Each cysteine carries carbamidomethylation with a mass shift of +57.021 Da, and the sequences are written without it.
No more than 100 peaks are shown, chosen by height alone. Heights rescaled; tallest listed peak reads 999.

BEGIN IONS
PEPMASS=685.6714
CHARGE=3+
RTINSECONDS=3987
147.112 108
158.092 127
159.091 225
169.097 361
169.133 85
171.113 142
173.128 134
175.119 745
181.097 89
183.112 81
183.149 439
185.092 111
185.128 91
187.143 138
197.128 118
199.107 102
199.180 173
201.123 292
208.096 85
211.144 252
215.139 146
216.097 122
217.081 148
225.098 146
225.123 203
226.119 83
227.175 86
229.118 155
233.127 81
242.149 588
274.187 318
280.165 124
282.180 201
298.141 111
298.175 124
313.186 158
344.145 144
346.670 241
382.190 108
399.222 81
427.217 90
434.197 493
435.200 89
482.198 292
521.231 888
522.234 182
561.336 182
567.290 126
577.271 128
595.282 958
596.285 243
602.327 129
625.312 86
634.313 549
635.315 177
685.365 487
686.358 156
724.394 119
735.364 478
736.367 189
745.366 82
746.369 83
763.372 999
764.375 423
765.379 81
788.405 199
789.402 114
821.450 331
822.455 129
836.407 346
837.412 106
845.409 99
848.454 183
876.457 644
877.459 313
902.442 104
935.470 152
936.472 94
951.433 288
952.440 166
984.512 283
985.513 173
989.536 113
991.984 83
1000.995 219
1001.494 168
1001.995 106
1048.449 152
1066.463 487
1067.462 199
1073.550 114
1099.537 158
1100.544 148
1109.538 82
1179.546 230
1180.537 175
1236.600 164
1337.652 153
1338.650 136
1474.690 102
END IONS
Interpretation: HSQELPAILDDTTLSGSDR, 99%
Calculated mass: 2053.9916 Da
Precursor mass error: +0.4 ppm
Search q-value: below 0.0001
Protein: Condensin complex subunit 1 (NCAPD2, Q15021)
Order not fixed by the main ion series: H1-S2, Q3-E4, G16-D18
Assignments: 175.119 y1; 434.197 y4; 521.231 y5; 634.313 y6; 735.364 y7; 836.407 y8; 951.433 y9; 1066.463 y10; 1179.546 y11; 225.098 b2; 482.198 b4; 595.282 b5; 298.141 b5^2; 346.670 b6^2; 763.372 b7; 382.190 b7^2; 876.457 b8; 989.536 b9; 158.092 y1-17; 1048.449 y10-18; 577.271 b5-18; 745.366 b7-18; 567.290 a5; 169.097 PA internal; 173.128 LS-28 internal; 183.112 LS-18 internal; 183.149 LP-28 internal; 185.128 AI internal; 187.143 TL-28 internal; 197.128 TL-18 internal; 199.180 IL-28 internal; 201.123 LS internal; 211.144 LP internal; 215.139 TL internal; 216.097 SQ internal; 217.081 DT internal; 227.175 IL internal; 229.118 LD internal; 282.180 LPA internal; 344.145 LDD internal; 435.200 y4 M+1; 522.234 y5 M+1; 596.285 b5 M+1; 635.315 y6 M+1; 736.367 y7 M+1; 764.375 b7 M+1; 765.379 b7 M+2; 837.412 y8 M+1; 877.459 b8 M+1; 952.440 y9 M+1; 1067.462 y10 M+1

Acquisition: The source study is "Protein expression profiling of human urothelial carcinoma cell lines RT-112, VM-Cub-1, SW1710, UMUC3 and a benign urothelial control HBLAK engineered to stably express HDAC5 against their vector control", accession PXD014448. Sample source (organism): Homo sapiens. Proteins were cut into peptides with trypsin. Recorded with HCD fragmentation (instrument: Q Exactive).